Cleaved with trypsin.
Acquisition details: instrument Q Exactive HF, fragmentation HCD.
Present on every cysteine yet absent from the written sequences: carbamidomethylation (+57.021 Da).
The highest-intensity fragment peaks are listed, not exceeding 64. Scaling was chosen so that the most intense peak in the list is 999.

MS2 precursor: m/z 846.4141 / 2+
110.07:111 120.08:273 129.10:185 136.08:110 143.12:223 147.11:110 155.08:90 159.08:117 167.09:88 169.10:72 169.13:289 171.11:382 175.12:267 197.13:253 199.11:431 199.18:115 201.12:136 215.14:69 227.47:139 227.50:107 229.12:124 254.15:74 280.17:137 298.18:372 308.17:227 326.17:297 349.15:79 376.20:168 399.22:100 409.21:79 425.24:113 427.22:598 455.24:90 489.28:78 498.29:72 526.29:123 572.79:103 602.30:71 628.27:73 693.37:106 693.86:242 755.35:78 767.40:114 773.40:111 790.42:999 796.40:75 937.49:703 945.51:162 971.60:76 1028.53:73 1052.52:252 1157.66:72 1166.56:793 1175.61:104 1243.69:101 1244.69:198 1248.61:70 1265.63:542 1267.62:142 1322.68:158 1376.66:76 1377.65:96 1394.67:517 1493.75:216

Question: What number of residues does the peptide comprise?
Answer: Its length is 15 residues.

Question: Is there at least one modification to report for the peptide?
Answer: No modifications to list.

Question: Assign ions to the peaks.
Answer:
mz,ion
175.12,y1 +R
376.20,y3 +SN
489.28,y4 +I
693.37,y6 +GF
790.42,y7 +P
937.49,y8 +F
1052.52,y9 +D
1166.56,y10 +N
1265.63,y11 +V
1394.67,y12 +E
1493.75,y13 +V
199.11,b2 +TP
298.18,b3 +V
427.22,b4 +E
526.29,b5 +V
755.35,b7 +ND
773.40,y7-NH3
1248.61,y11-NH3
1376.66,y12-H2O
1377.65,y12-NH3
280.17,b3-H2O
409.21,b4-H2O
171.11,a2
399.22,a4
498.29,a5
155.08,int. PG
169.13,int. PV-CO
197.13,int. PV
201.12,int. IS
229.12,int. VE
326.17,int. PVE
425.24,int. PVEV
120.08,imm(F)

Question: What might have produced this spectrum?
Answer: TPVEVNDFPGFISNR
Reliability: probable, 90%

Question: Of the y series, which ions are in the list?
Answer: y1, y3, y4, y6, y7, y8, y9, y10, y11, y12 and y13.

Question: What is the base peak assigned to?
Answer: Ion y7 is the peak at m/z 790.42: the last 7 residues (PGFISNR), charge 1+.

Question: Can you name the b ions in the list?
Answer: b2, b3, b4, b5 and b7.

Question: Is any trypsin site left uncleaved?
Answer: Missed cleavages: none.